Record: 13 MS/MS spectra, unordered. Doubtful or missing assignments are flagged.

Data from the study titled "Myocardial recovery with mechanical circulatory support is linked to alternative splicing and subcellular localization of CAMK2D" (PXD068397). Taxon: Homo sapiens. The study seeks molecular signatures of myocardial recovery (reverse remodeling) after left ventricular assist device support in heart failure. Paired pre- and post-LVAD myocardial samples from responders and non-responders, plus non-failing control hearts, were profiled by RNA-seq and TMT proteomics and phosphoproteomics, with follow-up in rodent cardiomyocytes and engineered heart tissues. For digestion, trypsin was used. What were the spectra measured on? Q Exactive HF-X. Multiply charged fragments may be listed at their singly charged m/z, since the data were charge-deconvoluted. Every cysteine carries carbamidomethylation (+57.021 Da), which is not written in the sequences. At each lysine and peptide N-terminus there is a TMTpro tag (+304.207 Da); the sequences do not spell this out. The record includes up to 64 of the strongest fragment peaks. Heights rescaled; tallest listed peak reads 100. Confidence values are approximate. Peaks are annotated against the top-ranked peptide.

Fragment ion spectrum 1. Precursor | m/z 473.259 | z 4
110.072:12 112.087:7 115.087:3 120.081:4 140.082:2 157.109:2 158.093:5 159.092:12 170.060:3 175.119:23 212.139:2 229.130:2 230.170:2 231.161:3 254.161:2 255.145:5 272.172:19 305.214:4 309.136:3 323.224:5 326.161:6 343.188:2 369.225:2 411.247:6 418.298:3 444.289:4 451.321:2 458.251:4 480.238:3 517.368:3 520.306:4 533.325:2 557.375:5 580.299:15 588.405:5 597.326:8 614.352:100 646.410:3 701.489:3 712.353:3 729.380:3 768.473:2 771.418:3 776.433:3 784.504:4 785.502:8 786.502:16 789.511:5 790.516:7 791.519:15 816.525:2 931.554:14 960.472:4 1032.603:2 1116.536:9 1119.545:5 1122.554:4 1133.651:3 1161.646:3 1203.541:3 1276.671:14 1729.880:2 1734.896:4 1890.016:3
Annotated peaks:
  175.119 y1
  272.172 y2
  614.352 y4
  729.380 y5
  480.238 y7++
  1203.541 y9
  231.161 b1++
  816.525 b4
  931.554 b5
  1032.603 b6
  1161.646 b7
  1276.671 b8
  157.109 y1-H2O
  158.093 y1-NH3
  254.161 y2-H2O
  255.145 y2-NH3
  411.247 y3-NH3
  597.326 y4-NH3
  712.353 y5-NH3
  557.375 b2-NH3
  1133.651 a7
  1890.016 prec
  343.188 internal WR
  112.087 R-NH3 immonium
  159.092 W immonium
  305.214 cleaved tag
Peptide: RLIEDTEDWRPR - confident
Backbone bonds with an ion: 9 of 11
Protein's organism: Homo sapiens
Neutral mass: 1889.007 Da
Order not shown by the fragments: W9-R10

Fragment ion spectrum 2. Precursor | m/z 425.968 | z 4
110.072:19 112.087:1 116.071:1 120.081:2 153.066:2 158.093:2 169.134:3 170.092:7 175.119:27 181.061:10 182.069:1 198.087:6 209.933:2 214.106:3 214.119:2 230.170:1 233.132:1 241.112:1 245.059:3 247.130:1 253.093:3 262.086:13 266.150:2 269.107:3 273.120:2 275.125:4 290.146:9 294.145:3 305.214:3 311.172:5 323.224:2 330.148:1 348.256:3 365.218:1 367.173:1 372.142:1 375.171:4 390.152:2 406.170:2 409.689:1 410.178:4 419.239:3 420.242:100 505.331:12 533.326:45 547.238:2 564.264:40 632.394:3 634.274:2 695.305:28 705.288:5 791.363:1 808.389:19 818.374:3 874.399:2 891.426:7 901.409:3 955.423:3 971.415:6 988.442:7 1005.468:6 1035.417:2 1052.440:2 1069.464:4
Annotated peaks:
  175.119 y1
  290.146 y2
  214.106 y3++
  564.264 y4
  695.305 y5
  808.389 y6
  955.423 y7
  1069.464 y8
  420.242 b1
  533.326 b2
  632.394 b3
  158.093 y1-NH3
  273.120 y2-NH3
  410.178 y3-NH3
  547.238 y4-NH3
  791.363 y6-NH3
  891.426 y7-CH4SO
  1005.468 y8-CH4SO
  1052.440 y8-NH3
  505.331 a2
  214.119 internal VN
  241.112 internal MH-CO
  247.130 internal HH-CO
  253.093 internal HD
  262.086 internal NM(ox)
  269.107 internal MH
  275.125 internal HH
  375.171 internal NM(ox)L
  390.152 internal HHD
  110.072 H immonium
  112.087 R-NH3 immonium
  305.214 cleaved tag
Peptide: DIVNM(ox)LMHHDR - confident
Backbone bonds with an ion: 10 of 10
Neutral mass: 1699.843 Da
Order not shown by the fragments: none

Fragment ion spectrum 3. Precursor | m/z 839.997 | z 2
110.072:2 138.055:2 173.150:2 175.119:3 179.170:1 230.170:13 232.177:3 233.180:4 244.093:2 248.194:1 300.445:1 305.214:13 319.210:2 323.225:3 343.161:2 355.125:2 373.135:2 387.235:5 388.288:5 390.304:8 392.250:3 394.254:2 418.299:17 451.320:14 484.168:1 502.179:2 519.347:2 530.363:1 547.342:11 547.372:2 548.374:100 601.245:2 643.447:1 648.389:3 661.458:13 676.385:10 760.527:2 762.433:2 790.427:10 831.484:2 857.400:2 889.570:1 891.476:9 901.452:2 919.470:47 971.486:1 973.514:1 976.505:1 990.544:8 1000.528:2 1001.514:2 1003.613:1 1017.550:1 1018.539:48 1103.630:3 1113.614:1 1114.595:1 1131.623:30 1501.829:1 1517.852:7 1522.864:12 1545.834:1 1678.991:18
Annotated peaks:
  451.320 y1
  548.374 y2
  661.458 y3
  760.527 y4
  889.570 y5
  1003.613 y6
  418.299 b1
  547.342 b2
  676.385 b3
  790.427 b4
  919.470 b5
  1018.539 b6
  1131.623 b7
  530.363 y2-H2O
  643.447 y3-H2O
  901.452 b5-H2O
  1000.528 b6-H2O
  1001.514 b6-NH3
  1113.614 b7-H2O
  1114.595 b7-NH3
  390.304 a1
  519.347 a2
  648.389 a3
  762.433 a4
  891.476 a5
  990.544 a6
  1103.630 a7
  831.484 prec-NH3++
  1678.991 prec
  244.093 internal EN
  343.161 internal NEV
  355.125 internal EEN-H2O
  373.135 internal EEN
  502.179 internal EENE
  305.214 cleaved tag
Peptide: LEENEVIPK - confident
Backbone bonds with an ion: 8 of 8
Protein's organism: Homo sapiens
Neutral mass: 1677.979 Da
Order not shown by the fragments: none

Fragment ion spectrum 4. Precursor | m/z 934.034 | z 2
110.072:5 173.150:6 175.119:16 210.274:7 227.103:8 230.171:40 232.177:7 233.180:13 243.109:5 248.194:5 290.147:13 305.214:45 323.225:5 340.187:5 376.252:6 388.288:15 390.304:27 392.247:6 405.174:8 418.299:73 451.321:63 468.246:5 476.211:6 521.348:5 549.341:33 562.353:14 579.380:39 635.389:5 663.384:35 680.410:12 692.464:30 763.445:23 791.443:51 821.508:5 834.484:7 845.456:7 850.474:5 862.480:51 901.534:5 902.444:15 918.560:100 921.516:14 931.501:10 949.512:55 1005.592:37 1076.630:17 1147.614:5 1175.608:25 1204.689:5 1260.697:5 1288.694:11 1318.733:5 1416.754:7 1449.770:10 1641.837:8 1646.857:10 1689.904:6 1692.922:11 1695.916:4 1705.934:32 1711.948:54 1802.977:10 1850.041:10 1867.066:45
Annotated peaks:
  451.321 y1
  579.380 y2
  692.464 y3
  821.508 y4
  918.560 y5
  1005.592 y6
  1076.630 y7
  1204.689 y8
  1318.733 y9
  1449.770 y10
  418.299 b1
  549.341 b2
  663.384 b3
  791.443 b4
  862.480 b5
  949.512 b6
  1175.608 b8
  1288.694 b9
  1416.754 b10
  562.353 y2-NH3
  901.534 y5-NH3
  845.456 b5-NH3
  931.501 b6-H2O
  390.304 a1
  521.348 a2
  635.389 a3
  763.445 a4
  834.484 a5
  921.516 a6
  1147.614 a8
  1260.697 a9
  1867.066 prec
  227.103 internal PE
  243.109 internal NQ
  340.187 internal PEI
  468.246 internal PEIQ
  305.214 cleaved tag
Peptide: LMNQASPEIQK - confident
Backbone bonds with an ion: 10 of 10
Protein's organism: Homo sapiens
Neutral mass: 1866.053 Da
Order not shown by the fragments: none

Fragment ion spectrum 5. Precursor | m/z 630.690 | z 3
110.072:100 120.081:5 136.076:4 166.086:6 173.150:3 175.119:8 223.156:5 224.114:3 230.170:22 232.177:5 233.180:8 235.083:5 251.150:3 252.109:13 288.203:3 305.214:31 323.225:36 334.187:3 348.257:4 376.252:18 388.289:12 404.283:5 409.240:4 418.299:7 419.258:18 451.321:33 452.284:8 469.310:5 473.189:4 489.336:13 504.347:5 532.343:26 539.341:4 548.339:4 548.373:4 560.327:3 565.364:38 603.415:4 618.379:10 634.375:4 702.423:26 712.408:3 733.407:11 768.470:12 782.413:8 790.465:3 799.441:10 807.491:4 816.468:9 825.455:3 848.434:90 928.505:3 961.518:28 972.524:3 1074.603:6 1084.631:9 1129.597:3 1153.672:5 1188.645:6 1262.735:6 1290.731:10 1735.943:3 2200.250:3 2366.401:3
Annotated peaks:
  451.321 y1
  565.364 y2
  702.423 y3
  816.468 y4
  376.252 b1
  489.336 b2
  618.379 b3
  733.407 b4
  848.434 b5
  961.518 b6
  1074.603 b7
  1188.645 b8
  548.339 y2-NH3
  799.441 y4-NH3
  348.257 a1
  224.114 internal NH-CO
  252.109 internal NH
  473.189 internal LEDD
  110.072 H immonium
  305.214 cleaved tag
Peptide: ALEDDIINHNK - confident
Backbone bonds with an ion: 10 of 10
Protein's organism: Homo sapiens
Neutral mass: 1889.048 Da
Order not shown by the fragments: none

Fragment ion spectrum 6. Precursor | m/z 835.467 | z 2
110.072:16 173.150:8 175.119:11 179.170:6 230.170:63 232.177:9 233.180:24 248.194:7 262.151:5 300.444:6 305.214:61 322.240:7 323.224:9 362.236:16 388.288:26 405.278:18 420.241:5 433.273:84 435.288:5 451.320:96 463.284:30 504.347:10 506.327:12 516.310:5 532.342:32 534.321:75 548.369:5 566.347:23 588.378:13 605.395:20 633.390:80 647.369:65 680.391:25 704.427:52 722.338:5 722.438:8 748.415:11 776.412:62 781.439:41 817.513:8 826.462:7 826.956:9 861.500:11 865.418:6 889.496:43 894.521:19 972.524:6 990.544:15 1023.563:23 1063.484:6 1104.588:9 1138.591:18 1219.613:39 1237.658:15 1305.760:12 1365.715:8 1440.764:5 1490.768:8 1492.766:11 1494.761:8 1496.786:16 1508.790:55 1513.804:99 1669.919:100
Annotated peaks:
  451.320 y1
  566.347 y2
  680.391 y3
  894.521 y5
  776.412 b5
  990.544 b7
  1104.588 b8
  1219.613 b9
  972.524 b7-H2O
  748.415 a5
  826.462 prec-H2O++
  826.956 prec-NH3++
  1669.919 prec
  305.214 cleaved tag
Peptide: EASPSTLNDK - likely; or EASPSLTNDK - unlikely
These differ by one swap of neighbours.
Neutral mass: 1668.919 Da

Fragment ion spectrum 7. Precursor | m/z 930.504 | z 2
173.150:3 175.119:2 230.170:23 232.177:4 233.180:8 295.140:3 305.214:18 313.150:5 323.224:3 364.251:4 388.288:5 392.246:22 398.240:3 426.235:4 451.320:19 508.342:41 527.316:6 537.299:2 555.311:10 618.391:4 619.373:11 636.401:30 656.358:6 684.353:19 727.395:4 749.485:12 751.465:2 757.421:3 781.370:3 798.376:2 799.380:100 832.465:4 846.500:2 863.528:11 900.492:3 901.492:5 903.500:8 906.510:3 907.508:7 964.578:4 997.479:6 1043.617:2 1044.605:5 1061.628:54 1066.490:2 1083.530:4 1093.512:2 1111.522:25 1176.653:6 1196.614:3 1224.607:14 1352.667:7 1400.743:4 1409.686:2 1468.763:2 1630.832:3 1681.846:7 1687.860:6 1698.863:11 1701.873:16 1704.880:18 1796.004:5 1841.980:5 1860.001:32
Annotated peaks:
  451.320 y1
  508.342 y2
  636.401 y3
  749.485 y4
  863.528 y5
  964.578 y6
  1061.628 y7
  1176.653 y8
  1468.763 y10
  392.246 b1
  555.311 b2
  684.353 b3
  799.380 b4
  997.479 b6
  1111.522 b7
  1224.607 b8
  1352.667 b9
  1409.686 b10
  618.391 y3-H2O
  619.373 y3-NH3
  846.500 y5-NH3
  1043.617 y7-H2O
  1044.605 y7-NH3
  537.299 b2-H2O
  781.370 b4-H2O
  1093.512 b7-H2O
  364.251 a1
  527.316 a2
  656.358 a3
  1083.530 a7
  1196.614 a8
  1860.001 prec
  295.140 internal PTN-H2O
  313.150 internal PTN
  426.235 internal PTNI
  305.214 cleaved tag
Peptide: SYEDPTNIQGK - confident
Backbone bonds with an ion: 10 of 10
Protein's organism: Homo sapiens
Neutral mass: 1858.993 Da
Order not shown by the fragments: none

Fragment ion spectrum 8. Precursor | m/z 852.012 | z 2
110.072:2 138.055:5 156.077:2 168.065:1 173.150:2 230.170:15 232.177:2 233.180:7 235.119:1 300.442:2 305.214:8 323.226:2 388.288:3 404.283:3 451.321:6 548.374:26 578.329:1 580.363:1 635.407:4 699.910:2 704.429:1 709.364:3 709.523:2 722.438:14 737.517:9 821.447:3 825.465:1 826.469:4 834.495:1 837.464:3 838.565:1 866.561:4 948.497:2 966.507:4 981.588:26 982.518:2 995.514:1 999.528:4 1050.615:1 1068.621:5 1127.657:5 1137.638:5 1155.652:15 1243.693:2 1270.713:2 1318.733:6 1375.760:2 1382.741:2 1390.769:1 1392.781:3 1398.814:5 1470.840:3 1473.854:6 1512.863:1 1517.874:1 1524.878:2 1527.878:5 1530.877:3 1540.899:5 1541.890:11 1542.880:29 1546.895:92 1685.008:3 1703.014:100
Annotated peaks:
  451.321 y1
  548.374 y2
  635.407 y3
  722.438 y4
  837.464 y5
  966.507 y6
  737.517 b1
  866.561 b2
  981.588 b3
  1068.621 b4
  1155.652 b5
  578.329 b5++
  704.429 y4-H2O
  948.497 y6-H2O
  1050.615 b4-H2O
  1137.638 b5-H2O
  709.523 a1
  838.565 a2
  1127.657 a5
  1703.014 prec
  305.214 cleaved tag
Peptide: KEDSSPK - confident
Backbone bonds with an ion: 6 of 6
Protein's organism: Homo sapiens
Neutral mass: 1702.009 Da
Order not shown by the fragments: none

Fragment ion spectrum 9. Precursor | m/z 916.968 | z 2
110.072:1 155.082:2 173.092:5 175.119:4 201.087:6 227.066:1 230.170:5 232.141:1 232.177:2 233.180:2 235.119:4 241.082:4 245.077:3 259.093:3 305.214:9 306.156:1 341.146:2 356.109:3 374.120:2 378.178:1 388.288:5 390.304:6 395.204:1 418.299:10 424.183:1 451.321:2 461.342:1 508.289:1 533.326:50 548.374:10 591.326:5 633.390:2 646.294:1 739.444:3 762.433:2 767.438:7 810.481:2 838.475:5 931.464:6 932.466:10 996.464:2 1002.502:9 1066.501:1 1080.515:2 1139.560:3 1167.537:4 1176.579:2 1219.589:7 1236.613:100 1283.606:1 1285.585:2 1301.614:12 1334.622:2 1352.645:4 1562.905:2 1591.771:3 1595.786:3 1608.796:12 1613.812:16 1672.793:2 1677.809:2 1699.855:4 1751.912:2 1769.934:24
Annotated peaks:
  175.119 y1
  232.141 y2
  395.204 y3
  508.289 y4
  1066.501 y9
  418.299 b1
  533.326 b2
  767.438 b4
  838.475 b5
  378.178 y3-NH3
  591.326 y5-CH4SO
  931.464 y8-CH4SO
  1002.502 y9-CH4SO
  1139.560 y10-CH4SO
  1236.613 y11-CH4SO
  390.304 a1
  739.444 a4
  810.481 a5
  306.156 internal PHA
  341.146 internal PNE
  646.294 internal PHAPNE
  110.072 H immonium
  305.214 cleaved tag
Peptide: IDPHAPNEM(ox)LYGR - confident
Backbone bonds with an ion: 8 of 12
Protein's organism: Homo sapiens
Neutral mass: 1831.921 Da
Order not shown by the fragments: P3-H4, P6-M9

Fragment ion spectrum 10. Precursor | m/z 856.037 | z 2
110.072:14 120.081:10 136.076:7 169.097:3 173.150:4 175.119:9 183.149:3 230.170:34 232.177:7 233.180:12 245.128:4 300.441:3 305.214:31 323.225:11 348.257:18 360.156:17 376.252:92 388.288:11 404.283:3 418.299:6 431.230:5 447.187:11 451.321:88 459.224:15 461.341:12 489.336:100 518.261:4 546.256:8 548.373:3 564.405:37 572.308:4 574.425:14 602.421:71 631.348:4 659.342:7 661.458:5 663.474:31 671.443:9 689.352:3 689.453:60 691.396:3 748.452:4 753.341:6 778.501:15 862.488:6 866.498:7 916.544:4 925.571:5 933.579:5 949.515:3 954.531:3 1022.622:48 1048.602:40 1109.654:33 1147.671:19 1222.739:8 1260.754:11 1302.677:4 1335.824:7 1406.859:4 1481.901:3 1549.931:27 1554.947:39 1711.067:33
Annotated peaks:
  451.321 y1
  564.405 y2
  663.474 y3
  778.501 y4
  925.571 y5
  1022.622 y6
  1109.654 y7
  1222.739 y8
  1335.824 y9
  376.252 b1
  489.336 b2
  602.421 b3
  689.453 b4
  933.579 b6
  1048.602 b7
  1147.671 b8
  1260.754 b9
  671.443 b4-H2O
  348.257 a1
  461.341 a2
  574.425 a3
  661.458 a4
  1711.067 prec
  245.128 internal PF
  360.156 internal PFD
  447.187 internal SPFD
  459.224 internal PFDV
  572.308 internal PFDVI
  120.081 F immonium
  305.214 cleaved tag
Peptide: ALISPFDVIK - confident
Backbone bonds with an ion: 9 of 9
Protein's organism: Homo sapiens
Neutral mass: 1710.059 Da
Order not shown by the fragments: none

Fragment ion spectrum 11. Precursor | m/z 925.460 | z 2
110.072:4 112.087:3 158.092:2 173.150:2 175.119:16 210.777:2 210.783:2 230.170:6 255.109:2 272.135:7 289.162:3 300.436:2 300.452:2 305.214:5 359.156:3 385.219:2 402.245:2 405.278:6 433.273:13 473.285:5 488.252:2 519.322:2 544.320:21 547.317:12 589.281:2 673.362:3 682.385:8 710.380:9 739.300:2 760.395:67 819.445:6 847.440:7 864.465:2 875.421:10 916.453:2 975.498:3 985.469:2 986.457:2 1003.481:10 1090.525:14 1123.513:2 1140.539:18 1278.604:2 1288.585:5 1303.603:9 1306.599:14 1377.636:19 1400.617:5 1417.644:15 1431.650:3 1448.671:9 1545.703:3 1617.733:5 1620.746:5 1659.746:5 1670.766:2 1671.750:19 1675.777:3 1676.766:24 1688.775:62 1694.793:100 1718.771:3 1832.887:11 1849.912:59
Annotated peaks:
  175.119 y1
  289.162 y2
  402.245 y3
  473.285 y4
  544.320 y5
  673.362 y6
  760.395 y7
  875.421 y8
  1003.481 y9
  1140.539 y10
  1303.603 y11
  1417.644 y12
  433.273 b1
  547.317 b2
  710.380 b3
  847.440 b4
  975.498 b5
  1090.525 b6
  589.281 b7++
  1306.599 b8
  1377.636 b9
  1448.671 b10
  158.092 y1-NH3
  272.135 y2-NH3
  385.219 y3-NH3
  985.469 y9-H2O
  986.457 y9-NH3
  1123.513 y10-NH3
  1400.617 y12-NH3
  1288.585 b8-H2O
  1431.650 b10-NH3
  405.278 a1
  519.322 a2
  682.385 a3
  819.445 a4
  1278.604 a8
  916.453 prec-H2O++
  1849.912 prec
  359.156 internal SEAA
  110.072 H immonium
  112.087 R-NH3 immonium
  305.214 cleaved tag
Peptide: QNYHQDSEAAINR - confident
Backbone bonds with an ion: 12 of 12
Protein's organism: Homo sapiens
Neutral mass: 1848.905 Da
Order not shown by the fragments: none

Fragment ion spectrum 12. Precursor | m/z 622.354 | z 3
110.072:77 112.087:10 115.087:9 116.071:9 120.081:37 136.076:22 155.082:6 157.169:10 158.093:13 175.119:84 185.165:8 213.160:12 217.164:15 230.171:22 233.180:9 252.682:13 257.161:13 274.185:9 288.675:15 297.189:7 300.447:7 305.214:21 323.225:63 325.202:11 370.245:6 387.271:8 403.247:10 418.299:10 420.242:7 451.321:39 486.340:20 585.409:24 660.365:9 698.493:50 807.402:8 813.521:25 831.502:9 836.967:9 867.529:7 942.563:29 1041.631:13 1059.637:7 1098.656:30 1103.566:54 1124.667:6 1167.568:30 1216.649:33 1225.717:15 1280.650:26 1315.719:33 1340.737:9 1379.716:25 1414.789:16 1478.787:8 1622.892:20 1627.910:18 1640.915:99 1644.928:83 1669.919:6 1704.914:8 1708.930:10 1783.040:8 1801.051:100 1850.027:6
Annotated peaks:
  175.119 y1
  274.185 y2
  387.271 y3
  486.340 y4
  585.409 y5
  698.493 y6
  813.521 y7
  942.563 y8
  1041.631 y9
  288.675 b2++
  1167.568 b7
  1280.650 b8
  1379.716 b9
  1478.787 b10
  158.093 y1-NH3
  257.161 y2-NH3
  370.245 y3-NH3
  1124.667 y10-CH4SO
  1225.717 y11-CH4SO
  1340.737 y12-CH4SO
  660.365 b3-NH3
  807.402 b4-NH3
  1103.566 b7-CH4SO
  1216.649 b8-CH4SO
  1315.719 b9-CH4SO
  1414.789 b10-CH4SO
  836.967 b12-H2O++
  112.087 R-NH3 immonium
  305.214 cleaved tag
Peptide: RDTM(ox)VEDLVVLVR - confident
Backbone bonds with an ion: 10 of 12
Protein's organism: Homo sapiens
Neutral mass: 1864.040 Da
Order not shown by the fragments: R1-D2, T3-M4

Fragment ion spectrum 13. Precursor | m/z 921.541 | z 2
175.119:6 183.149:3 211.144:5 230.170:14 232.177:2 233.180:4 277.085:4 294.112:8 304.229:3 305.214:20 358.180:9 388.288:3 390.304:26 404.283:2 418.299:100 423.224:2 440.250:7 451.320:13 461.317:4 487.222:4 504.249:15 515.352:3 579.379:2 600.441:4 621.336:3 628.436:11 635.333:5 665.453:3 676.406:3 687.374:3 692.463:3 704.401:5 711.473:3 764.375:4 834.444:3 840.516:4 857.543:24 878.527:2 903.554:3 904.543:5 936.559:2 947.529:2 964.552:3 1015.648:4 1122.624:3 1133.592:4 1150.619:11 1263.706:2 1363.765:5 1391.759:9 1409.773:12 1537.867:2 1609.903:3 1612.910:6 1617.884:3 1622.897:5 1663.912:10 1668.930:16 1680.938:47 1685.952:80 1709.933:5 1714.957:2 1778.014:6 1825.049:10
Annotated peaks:
  451.320 y1
  579.379 y2
  692.463 y3
  878.527 y5
  461.317 b1
  704.401 b3
  964.552 b5
  1150.619 b7
  1263.706 b8
  1391.759 b9
  1363.765 y9-H2O
  687.374 b3-NH3
  834.444 b4-NH3
  947.529 b5-NH3
  1133.592 b7-NH3
  676.406 a3
  936.559 a5
  1122.624 a7
  305.214 cleaved tag
Peptide: RNEFLGELQK - probable
Backbone bonds with an ion: 6 of 9
Neutral mass: 1841.067 Da
Order not shown by the fragments: N2-E3, F4-L5, G6-E7